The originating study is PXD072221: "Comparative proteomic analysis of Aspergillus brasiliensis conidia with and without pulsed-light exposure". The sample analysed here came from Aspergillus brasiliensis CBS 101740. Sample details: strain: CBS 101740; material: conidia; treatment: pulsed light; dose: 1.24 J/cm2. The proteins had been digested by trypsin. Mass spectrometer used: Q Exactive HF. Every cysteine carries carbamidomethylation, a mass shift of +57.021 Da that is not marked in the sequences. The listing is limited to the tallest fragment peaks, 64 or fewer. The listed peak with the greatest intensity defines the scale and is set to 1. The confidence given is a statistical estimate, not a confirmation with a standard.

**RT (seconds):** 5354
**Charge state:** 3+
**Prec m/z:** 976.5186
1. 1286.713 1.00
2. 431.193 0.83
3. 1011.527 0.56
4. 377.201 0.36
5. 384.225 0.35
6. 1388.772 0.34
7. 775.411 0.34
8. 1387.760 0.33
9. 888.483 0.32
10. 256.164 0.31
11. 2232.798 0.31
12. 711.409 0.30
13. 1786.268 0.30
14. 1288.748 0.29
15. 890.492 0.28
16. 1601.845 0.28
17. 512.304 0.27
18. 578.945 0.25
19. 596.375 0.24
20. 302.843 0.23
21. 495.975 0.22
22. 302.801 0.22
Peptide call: IAAAGIDVWNPAFDVTPSTLIDGIITEK (90%)
PTMs: none; Formula: C134H211N31O42; Monoisotopic mass: 2926.5328 Da; Cleavages seen: 10 of 27; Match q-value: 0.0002; From protein: Methylthioribose-1-phosphate isomerase (MRI1, A0A1L9UGK1)
Peak identities: {"b3": 256.164, "y3": 377.201, "b5": 384.225, "PAFD internal": 431.193, "PSTLI internal": 512.304, "b8": 711.409, "y7": 775.411, "y8": 888.483, "b10": 1011.527, "y12": 1286.713, "y13": 1387.760, "y13 13C": 1388.772, "y15": 1601.845}